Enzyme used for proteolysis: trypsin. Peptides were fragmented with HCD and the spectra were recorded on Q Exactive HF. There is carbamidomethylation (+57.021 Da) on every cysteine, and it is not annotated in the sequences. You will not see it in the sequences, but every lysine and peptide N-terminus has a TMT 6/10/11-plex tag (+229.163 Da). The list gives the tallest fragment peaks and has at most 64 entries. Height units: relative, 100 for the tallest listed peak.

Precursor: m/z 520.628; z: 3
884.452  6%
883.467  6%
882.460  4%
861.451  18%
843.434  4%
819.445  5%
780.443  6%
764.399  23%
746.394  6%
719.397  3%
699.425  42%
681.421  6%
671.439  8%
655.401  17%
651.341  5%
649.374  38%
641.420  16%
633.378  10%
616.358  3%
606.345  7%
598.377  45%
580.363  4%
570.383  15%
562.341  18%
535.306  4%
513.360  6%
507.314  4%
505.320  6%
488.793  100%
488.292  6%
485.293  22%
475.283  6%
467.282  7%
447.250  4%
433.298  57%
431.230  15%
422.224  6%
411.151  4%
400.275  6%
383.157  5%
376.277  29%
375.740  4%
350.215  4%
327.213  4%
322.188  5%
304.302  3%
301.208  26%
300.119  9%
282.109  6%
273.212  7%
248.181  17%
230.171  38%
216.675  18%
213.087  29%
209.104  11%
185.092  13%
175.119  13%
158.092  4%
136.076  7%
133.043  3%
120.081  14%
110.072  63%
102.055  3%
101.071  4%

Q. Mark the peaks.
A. 433.298: y2, 598.377: b4, 699.425: b5, 230.171: cleaved tag, 649.374: y4, 376.277: y1, 213.087: internal-PD, 301.208: b1, 764.399: y5, 485.293: b3, 861.451: y6, 562.341: y3, 431.230: y6^2, 570.383: a4, 185.092: internal-PS, 300.119: internal-PDS, 467.282: b3-H2O, 273.212: a1, 780.443: parent^2, 746.394: y5-H2O, 681.421: b5-H2O, 422.224: y6-H2O^2, 282.109: internal-PDS-H2O, 580.363: b4-H2O, 843.434: y6-H2O, 102.055: Imm-E

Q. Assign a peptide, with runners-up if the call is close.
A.
1) APSLTPDSEGK | very strong

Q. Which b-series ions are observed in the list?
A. b1, b3, b4 and b5.

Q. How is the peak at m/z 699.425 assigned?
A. The identity of the m/z 699.425 peak is b5: the first 5 residues (APSLT), charge 1+.